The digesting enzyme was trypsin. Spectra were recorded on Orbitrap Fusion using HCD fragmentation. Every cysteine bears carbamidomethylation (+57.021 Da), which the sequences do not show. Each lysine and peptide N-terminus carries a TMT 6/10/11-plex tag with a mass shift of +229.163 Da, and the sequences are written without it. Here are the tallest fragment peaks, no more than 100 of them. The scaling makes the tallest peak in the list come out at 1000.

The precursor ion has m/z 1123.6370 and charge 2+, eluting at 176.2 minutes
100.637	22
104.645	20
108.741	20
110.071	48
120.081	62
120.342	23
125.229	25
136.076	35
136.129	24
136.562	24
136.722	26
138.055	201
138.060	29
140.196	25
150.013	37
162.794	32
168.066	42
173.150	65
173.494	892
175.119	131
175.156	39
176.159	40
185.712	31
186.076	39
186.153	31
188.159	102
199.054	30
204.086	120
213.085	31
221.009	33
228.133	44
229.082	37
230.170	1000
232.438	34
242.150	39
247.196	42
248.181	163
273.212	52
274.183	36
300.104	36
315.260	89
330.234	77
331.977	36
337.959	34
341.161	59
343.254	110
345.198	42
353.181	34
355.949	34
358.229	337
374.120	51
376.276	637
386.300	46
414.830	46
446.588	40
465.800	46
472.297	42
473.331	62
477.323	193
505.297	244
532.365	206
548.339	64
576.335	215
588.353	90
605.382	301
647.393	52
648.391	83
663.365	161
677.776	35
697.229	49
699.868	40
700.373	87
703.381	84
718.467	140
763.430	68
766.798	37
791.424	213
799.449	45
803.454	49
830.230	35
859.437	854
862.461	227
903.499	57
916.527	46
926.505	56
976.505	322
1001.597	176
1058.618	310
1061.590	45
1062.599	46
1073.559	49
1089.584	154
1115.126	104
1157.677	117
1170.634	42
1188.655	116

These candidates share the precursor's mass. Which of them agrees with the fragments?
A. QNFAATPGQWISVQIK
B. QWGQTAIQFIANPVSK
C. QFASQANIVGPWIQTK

C, that is, QFASQANIVGPWIQTK. Series b and y, matched ions: 3 for A, 2 for B and 16 for C.

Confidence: 0.99
Marked peaks:
- 376.276: y1+
- 477.323: y2+
- 605.382: y3+
- 718.467: y4+
- 1001.597: y6+
- 1058.618: y7+
- 1157.677: y8+
- 358.229: b1+
- 505.297: b2+
- 576.335: b3+
- 663.365: b4+
- 791.424: b5+
- 862.461: b6+
- 976.505: b7+
- 1089.584: b8+
- 1188.655: b9+
- 588.353: y3-NH3+
- 330.234: a1+
- 548.339: a3+
- 763.430: a5+
- 1061.590: a8+
- 1115.126: prec-NH3++
- 341.161: internal-GPW
- 120.081: imm(F)
- 230.170: tag ion
- 1062.599: a8+ isotope